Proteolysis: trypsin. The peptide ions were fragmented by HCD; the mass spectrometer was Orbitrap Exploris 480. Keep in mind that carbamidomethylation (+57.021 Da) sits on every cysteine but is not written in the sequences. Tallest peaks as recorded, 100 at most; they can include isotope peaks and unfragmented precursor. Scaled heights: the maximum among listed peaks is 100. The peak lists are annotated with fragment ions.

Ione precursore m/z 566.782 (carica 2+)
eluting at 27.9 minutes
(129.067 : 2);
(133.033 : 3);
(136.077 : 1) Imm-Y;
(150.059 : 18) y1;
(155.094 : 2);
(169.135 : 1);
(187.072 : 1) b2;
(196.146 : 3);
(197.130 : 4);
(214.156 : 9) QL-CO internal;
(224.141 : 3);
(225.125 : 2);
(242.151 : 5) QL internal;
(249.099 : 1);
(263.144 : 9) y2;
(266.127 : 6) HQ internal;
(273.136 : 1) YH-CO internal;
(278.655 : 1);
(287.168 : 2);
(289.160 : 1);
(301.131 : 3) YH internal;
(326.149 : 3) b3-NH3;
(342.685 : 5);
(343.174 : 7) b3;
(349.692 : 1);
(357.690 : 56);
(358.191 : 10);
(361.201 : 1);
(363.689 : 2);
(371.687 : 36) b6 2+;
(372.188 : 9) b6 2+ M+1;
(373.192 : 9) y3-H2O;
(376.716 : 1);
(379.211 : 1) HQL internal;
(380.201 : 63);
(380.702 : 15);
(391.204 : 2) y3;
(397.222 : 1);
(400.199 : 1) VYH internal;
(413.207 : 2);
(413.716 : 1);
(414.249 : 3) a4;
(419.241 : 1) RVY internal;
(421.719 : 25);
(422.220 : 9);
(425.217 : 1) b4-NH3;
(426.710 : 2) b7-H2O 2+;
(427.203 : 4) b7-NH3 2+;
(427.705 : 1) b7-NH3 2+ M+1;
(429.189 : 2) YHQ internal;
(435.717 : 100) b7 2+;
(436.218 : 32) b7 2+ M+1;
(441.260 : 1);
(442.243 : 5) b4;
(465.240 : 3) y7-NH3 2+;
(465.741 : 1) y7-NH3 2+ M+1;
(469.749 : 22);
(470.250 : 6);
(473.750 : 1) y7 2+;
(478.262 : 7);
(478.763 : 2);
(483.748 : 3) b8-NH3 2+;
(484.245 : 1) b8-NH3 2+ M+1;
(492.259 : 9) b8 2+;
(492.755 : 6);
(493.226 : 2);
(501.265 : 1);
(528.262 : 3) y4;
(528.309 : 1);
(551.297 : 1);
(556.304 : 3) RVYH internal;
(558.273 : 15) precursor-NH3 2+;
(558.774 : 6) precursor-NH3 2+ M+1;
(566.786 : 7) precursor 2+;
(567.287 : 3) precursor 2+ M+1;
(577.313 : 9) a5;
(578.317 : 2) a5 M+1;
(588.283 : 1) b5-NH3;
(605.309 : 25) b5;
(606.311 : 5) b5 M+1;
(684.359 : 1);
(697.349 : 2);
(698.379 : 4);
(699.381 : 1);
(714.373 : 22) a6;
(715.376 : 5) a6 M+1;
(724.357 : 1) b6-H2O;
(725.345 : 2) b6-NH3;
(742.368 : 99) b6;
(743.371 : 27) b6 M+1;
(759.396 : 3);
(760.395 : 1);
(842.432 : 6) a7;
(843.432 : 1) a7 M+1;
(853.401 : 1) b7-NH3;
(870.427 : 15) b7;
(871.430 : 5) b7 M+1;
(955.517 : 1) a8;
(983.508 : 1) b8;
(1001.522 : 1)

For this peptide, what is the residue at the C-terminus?
Methionine, written M.

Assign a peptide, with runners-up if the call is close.
ADRVYHQLM (confidence 99%)

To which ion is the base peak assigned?
The peak at m/z 435.717 is b7 2+: the first 7 residues (ADRVYHQ), charge 2+.